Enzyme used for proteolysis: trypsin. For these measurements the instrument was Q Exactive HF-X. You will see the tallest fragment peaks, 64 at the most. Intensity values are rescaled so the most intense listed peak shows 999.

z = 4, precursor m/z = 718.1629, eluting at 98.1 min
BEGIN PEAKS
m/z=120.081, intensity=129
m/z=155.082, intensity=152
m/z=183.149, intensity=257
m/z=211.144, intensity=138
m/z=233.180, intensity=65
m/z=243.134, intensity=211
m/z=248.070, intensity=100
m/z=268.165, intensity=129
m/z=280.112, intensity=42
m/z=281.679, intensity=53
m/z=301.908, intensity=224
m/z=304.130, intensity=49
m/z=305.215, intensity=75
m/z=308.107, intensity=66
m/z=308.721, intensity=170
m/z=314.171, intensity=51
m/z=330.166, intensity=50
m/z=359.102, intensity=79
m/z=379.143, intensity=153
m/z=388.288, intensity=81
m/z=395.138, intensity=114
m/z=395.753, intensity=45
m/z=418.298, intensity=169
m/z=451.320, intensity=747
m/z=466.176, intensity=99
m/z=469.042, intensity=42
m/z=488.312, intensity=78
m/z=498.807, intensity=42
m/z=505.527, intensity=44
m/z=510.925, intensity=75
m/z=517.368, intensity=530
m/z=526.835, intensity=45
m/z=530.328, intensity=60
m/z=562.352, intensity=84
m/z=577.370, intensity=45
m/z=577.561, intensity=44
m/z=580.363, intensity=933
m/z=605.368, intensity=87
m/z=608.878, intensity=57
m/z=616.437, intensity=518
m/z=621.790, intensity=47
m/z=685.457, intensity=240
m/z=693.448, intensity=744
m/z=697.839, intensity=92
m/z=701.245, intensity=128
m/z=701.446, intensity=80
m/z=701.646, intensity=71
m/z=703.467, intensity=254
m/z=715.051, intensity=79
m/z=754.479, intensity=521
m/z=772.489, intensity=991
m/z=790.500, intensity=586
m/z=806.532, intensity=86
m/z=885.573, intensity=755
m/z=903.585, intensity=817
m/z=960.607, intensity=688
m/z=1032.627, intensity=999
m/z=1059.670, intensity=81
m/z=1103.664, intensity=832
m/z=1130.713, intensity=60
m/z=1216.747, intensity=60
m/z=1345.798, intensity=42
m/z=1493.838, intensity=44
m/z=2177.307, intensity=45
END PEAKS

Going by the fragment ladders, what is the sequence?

Neutral precursor mass: 2868.622 Da, from m/z 718.1629 at charge 4+.

We read the y series from the C-terminus, starting from water plus a proton (19.018):
y1 451.320: +432.302 = K(+304.21)
y2 580.363: +129.043 = E
y3 693.448: +113.085 = L/I
y4 806.532: +113.084 = L/I
y6 960.607: +154.075 = a mass that would fit G + P
y7 1059.670: +99.063 = V
y8 1130.713: +71.043 = A
Mass difference, last y ion to MH+: 1738.92 = a gap of unknown composition

b series | from N-terminus | start H+ (1.007):
b1 418.298: +417.291 = L/I with the terminal +304.21
b2 517.368: +99.070 = V
b3 616.437: +99.069 = V
b4 703.467: +87.030 = S
b5 790.500: +87.033 = S
b6 903.585: +113.085 = L/I
b7 1032.627: +129.042 = E
b8 1103.664: +71.037 = A
b9 1216.747: +113.083 = L/I
b10 1345.798: +129.051 = E

b 1345.798 plus y 1130.713 differs from the neutral mass plus two protons by 394.13 = a gap of unknown composition

Combined: [+304.2071]-LVVSSLEALE(394.13 Da)AV(154.075 Da)LLEK[+304.2071]. These steps give only the mass of each gap. L stands for leucine or isoleucine, which have the same mass.

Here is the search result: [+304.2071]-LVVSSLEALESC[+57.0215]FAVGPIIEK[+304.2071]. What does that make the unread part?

394.13: SC[+57.0215]F, 394.131 by calculation
154.075: GP, 154.074 by calculation
Total: 2868.617 Da calculated, 2868.622 Da from the precursor.

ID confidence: very high, 99%
Fragment annotation:
120.081 → immonium F
155.082 → GP internal
183.149 → PI-CO internal
211.144 → PI internal
243.134 → LE internal
248.070 → SC[+57.0215] internal
268.165 → GPI internal
280.112 → C[+57.0215]F-CO internal
281.679 → y2-H2O^2
305.215 → intact tag
308.107 → C[+57.0215]F internal
314.171 → LEA internal
330.166 → SLE internal
379.143 → C[+57.0215]FA internal
395.138 → SC[+57.0215]F internal
418.298 → b1
451.320 → y1
466.176 → SC[+57.0215]FA internal
517.368 → b2
562.352 → y2-H2O
580.363 → y2
616.437 → b3
685.457 → b4-H2O
693.448 → y3
703.467 → b4
772.489 → b5-H2O
790.500 → b5
806.532 → y4
885.573 → b6-H2O
903.585 → b6
960.607 → y6
1032.627 → b7
1059.670 → y7
1103.664 → b8
1130.713 → y8
1216.747 → b9
1345.798 → b10